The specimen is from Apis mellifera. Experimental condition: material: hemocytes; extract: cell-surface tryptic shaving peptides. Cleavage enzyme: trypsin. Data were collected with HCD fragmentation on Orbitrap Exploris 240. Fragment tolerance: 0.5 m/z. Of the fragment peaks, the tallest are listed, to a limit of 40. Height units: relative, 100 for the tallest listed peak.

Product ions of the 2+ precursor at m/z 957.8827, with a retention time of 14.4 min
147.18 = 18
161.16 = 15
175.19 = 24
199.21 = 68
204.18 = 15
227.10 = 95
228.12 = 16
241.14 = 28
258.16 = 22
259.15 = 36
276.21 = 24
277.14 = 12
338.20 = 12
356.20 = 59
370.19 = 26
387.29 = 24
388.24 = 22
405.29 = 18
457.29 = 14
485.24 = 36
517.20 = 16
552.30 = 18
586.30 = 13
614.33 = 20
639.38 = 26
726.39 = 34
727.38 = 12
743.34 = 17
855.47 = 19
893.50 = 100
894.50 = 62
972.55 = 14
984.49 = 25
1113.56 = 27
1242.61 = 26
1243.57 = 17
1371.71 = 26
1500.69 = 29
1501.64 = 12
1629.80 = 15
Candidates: {"STPEEEEEEESSFEEK": "99%"}
Calculated monoisotopic mass: 1913.7538 Da
Explained intensity: 40%
Cleavages seen: 13 of 15
Source protein: Uncharacterized protein LOC725273 isoform X1 (LOC725273, A0A7M7LKF0)
Species: Apis mellifera
Peaks accounted for: y1 = 147.18; a2 = 161.16; a3 or y2-H2O = 258.16; y2-NH3 = 259.15; y2 = 276.21; a4 or y3-H2O = 387.29; y3 = 405.29; y4 = 552.30; y5 = 639.38; y6 = 726.39; y6 M+1 = 727.38; y7 = 855.47; y8 = 984.49; y9 = 1113.56; y10 = 1242.61; y10 M+1 = 1243.57; y11 = 1371.71; y12 = 1500.69; y12 M+1 = 1501.64; y13 = 1629.80